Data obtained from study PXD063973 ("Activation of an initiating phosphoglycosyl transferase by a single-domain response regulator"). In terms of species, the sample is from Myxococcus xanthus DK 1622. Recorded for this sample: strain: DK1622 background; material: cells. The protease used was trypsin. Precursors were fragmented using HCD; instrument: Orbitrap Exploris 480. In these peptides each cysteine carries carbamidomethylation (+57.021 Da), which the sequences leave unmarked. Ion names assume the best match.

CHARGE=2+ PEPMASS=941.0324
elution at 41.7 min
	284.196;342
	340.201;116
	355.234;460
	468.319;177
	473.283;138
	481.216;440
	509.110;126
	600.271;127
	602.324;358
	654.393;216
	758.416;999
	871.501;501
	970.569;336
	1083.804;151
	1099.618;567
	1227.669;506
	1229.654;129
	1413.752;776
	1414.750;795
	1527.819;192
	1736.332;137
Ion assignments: 284.196: b_3, 355.234: b_4, 468.319: b_5, 473.283: y_4, 602.324: y_5, 654.393: b_6, 758.416: y_7, 871.501: y_8, 970.569: y_9, 1099.618: y_10, 1227.669: y_11, 1413.752: y_12, 1414.750: y_12 iso1
Putative IDs:
1) VIAALWQEVLGVEQVAR	confident
Modifications: none | Formula: C86H141N23O24 | Monoisotopic mass: 1880.0520 Da | Precursor error: -0.9 ppm | Share of listed intensity explained: 81% | Cleavages seen: 10 of 16 | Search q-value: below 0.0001 | Protein: Polyketide synthase type I (MXAN_3619, Q1D6B7) | Residues: 1478-1494 | Organism: Myxococcus xanthus